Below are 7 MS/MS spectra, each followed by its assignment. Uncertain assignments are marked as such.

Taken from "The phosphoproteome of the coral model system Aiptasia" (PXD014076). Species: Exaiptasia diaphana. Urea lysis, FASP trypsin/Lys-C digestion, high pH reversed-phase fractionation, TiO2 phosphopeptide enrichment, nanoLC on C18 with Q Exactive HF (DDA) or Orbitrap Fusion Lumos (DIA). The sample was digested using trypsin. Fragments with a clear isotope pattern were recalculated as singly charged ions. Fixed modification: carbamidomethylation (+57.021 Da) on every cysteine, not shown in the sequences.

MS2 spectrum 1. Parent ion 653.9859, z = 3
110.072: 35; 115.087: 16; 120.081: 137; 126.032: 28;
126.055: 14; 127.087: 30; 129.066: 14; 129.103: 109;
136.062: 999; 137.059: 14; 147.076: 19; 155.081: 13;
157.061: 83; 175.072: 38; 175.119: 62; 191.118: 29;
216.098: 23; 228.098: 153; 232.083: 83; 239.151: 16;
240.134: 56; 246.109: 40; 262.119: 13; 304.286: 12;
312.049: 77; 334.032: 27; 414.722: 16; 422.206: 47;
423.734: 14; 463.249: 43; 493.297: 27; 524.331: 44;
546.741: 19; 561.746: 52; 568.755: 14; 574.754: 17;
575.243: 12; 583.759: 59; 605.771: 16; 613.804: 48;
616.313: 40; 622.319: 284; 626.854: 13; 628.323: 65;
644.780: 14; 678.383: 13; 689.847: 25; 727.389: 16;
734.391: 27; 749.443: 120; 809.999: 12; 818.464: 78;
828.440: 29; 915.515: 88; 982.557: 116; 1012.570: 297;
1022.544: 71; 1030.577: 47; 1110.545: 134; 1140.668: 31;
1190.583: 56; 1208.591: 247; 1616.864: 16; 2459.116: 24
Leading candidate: SSAFNSQKPPS[Phospho]PQHIVR
Certainty: 99%
Modified residues: phosphorylation on S11 | Mass error: -0.3 ppm
Assigned peaks:
175.119 → y1
524.331 → y4
749.443 → y6
1110.545 → y9
175.072 → b2
246.109 → b3
818.464 → y7-H3PO4
915.515 → y8-H3PO4
1012.570 → y9-H3PO4
1140.668 → y10-H3PO4
678.383 → y12-H3PO4++
1616.864 → y14-H3PO4
157.061 → b2-H2O
228.098 → b3-H2O
147.076 → a2
110.072 → immonium H
120.081 → immonium F

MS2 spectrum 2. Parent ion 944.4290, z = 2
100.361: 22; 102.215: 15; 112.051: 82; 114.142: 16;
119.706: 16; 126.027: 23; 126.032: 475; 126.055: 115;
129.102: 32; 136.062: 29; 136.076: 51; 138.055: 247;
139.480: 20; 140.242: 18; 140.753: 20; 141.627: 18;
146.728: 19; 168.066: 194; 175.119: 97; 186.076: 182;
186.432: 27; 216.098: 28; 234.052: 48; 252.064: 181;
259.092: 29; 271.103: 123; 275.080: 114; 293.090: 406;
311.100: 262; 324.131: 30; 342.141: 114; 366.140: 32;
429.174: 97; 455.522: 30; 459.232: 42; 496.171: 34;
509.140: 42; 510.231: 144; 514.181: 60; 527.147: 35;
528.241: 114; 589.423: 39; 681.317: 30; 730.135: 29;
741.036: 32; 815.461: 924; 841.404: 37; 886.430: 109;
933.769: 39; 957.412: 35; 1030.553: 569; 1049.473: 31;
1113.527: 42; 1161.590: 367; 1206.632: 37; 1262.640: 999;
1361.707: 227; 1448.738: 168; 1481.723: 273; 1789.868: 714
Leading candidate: S[Phospho]NSASVTMSQPSTEIIR
Certainty: 65%
Competing matches: SNS[Phospho]ASVTMSQPSTEIIR (35%)
The fragments leave the site open.
Assigned peaks for the first candidate:
175.119 → y1
815.461 → y7
1030.553 → y9
1161.590 → y10
1262.640 → y11
1361.707 → y12
1448.738 → y13
527.147 → b5
271.103 → b3-H3PO4
342.141 → b4-H3PO4
429.174 → b5-H3PO4
509.140 → b5-H2O
528.241 → b6-H3PO4
216.098 → internal SQ

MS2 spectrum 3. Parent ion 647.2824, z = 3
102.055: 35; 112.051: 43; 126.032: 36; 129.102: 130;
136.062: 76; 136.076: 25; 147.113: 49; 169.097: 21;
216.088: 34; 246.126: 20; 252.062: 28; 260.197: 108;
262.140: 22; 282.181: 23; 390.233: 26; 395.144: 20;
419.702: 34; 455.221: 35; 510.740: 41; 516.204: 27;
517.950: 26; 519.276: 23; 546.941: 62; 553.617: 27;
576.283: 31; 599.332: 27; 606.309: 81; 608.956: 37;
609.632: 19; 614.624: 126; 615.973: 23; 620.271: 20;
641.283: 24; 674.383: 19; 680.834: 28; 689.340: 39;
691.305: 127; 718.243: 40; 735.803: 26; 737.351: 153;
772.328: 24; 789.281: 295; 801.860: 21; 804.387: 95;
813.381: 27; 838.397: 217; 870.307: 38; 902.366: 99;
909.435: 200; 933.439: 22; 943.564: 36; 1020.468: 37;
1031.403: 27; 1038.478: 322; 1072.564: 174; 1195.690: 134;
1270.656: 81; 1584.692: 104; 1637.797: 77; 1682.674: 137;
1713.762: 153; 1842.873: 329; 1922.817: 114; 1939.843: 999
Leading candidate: KS[Phospho]GSYDAIEATMSEKDK
Certainty: 60%
Competing matches: KSGS[Phospho]YDAIEATMSEKDK (40%)
The fragments leave the site open.
Species: Exaiptasia diaphana
Assigned peaks for the first candidate:
147.113 → y1
262.140 → y2
390.233 → y3
519.276 → y4
606.309 → y5
737.351 → y6
838.397 → y7
419.702 → y7++
909.435 → y8
455.221 → y8++
1038.478 → y9
576.283 → y10++
718.243 → b6
789.281 → b7
395.144 → b7++
902.366 → b8
1031.403 → b9
516.204 → b9++
129.102 → y1-H2O
1020.468 → y9-H2O
510.740 → y9-H2O++
1713.762 → y16-H3PO4
620.271 → b6-H3PO4
691.305 → b7-H3PO4
804.387 → b8-H3PO4
933.439 → b9-H3PO4
614.624 → prec-H3PO4+++
641.283 → prec-H2O+++
1939.843 → prec
102.055 → immonium E
136.076 → immonium Y

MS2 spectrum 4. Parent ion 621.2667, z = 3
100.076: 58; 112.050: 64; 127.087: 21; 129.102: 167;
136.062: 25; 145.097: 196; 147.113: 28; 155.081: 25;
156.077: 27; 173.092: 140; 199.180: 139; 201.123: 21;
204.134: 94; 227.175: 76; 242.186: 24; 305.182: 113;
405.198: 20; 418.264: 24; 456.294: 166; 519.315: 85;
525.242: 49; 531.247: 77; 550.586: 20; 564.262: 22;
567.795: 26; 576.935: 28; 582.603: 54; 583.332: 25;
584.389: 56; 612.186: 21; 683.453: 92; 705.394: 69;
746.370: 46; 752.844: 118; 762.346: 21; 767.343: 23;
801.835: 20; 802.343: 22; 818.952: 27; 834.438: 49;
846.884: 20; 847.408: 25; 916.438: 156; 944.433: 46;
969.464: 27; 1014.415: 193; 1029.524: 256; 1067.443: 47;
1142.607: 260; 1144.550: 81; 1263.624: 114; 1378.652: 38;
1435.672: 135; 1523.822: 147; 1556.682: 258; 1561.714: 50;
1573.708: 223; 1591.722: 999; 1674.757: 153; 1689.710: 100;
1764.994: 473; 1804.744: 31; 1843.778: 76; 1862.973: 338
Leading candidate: ATSS[Phospho]GDEGDKEWTITGK
Certainty: 95%
Modified residues: phosphorylation on S4 | Mass error: +0.2 ppm
Assigned peaks:
147.113 → y1
204.134 → y2
305.182 → y3
418.264 → y4
519.315 → y5
705.394 → y6
834.438 → y7
567.795 → y10++
1263.624 → y11
1378.652 → y12
1435.672 → y13
801.835 → y14++
1689.710 → y15
173.092 → b2
129.102 → y1-H2O
201.123 → y4-NH3++
752.844 → y14-H3PO4++
1591.722 → y15-H3PO4
846.884 → y16-H3PO4++
155.081 → b2-H2O
145.097 → a2
802.343 → y14++ iso1

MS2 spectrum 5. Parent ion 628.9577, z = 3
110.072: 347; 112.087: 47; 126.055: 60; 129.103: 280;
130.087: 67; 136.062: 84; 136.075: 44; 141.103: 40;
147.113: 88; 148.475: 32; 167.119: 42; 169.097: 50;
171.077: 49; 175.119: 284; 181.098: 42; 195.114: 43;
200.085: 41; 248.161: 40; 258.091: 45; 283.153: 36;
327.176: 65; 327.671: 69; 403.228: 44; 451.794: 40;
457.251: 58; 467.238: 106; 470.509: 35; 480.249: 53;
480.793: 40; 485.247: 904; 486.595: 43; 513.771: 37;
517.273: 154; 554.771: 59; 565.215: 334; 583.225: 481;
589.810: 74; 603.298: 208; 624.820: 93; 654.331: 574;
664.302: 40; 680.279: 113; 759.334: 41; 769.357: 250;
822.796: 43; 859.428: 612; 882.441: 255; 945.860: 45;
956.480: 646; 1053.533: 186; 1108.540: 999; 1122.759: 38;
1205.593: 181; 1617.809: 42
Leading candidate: RS[Phospho]TSAPPPELDHNLDR
Certainty: 55%
Competing matches: RST[Phospho]SAPPPELDHNLDR (30%); RSTS[Phospho]APPPELDHNLDR (15%)
The fragments leave the site open.
Assigned peaks for the first candidate:
175.119 → y1
403.228 → y3
517.273 → y4
654.331 → y5
327.671 → y5++
769.357 → y6
882.441 → y7
1108.540 → y9
554.771 → y9++
1205.593 → y10
603.298 → y10++
583.225 → b5
680.279 → b6
327.176 → b3-H3PO4
485.247 → b5-H3PO4
565.215 → b5-H2O
141.103 → internal AP-CO
167.119 → internal PP-CO
169.097 → internal AP
195.114 → internal PP
110.072 → immonium H
112.087 → immonium R-NH3

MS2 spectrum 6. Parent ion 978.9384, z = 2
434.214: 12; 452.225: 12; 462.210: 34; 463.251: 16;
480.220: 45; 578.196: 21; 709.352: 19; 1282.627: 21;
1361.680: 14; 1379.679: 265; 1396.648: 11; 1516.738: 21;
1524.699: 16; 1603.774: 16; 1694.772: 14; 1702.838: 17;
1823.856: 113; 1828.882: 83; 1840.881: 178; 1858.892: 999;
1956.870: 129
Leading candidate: S[Phospho]SVSHPPDEEIHVQSTK
Certainty: 75%
Competing matches: SS[Phospho]VSHPPDEEIHVQSTK (15%)
The fragments leave the site open.
Species: Exaiptasia diaphana
Assigned peaks for the first candidate:
463.251 → y4
1282.627 → y11
1379.679 → y12
1516.738 → y13
1603.774 → y14
1702.838 → y15
578.196 → b5
1361.680 → y12-H2O
480.220 → b5-H3PO4
1396.648 → b13-H3PO4
1524.699 → b14-H3PO4
1956.870 → prec
452.225 → internal HVQS

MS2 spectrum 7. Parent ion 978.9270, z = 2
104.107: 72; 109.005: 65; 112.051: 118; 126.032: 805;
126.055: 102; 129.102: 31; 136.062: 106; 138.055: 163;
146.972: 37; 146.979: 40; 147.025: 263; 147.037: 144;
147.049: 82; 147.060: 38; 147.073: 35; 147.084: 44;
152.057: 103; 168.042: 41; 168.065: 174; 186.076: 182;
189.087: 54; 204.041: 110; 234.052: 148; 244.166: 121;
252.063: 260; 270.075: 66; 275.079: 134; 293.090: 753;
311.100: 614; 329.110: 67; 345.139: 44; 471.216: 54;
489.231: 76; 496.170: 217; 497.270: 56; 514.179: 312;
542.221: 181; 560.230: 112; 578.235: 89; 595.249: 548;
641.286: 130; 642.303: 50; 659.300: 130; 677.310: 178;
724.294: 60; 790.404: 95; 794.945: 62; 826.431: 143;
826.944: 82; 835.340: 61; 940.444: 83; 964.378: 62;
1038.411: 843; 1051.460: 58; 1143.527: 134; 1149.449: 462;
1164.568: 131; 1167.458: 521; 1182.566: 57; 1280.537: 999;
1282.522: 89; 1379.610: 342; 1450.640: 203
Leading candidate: TSSSGSAVIEGQEEPSS[Phospho]PK
Certainty: 80%
Competing matches: TSSSGSAVIEGQEEPS[Phospho]SPK (20%)
The fragments leave the site open.
Species: Exaiptasia diaphana
Assigned peaks for the first candidate:
244.166 → y2
595.249 → y5
724.294 → y6
1038.411 → y9
1167.458 → y10
1280.537 → y11
1379.610 → y12
1450.640 → y13
189.087 → b2
578.235 → b7
677.310 → b8
790.404 → b9
129.102 → y1-H2O
497.270 → y5-H3PO4
964.378 → y8-NH3
940.444 → y9-H3PO4
1149.449 → y10-H2O
1182.566 → y11-H3PO4
345.139 → b4-H2O
560.230 → b7-H2O
659.300 → b8-H2O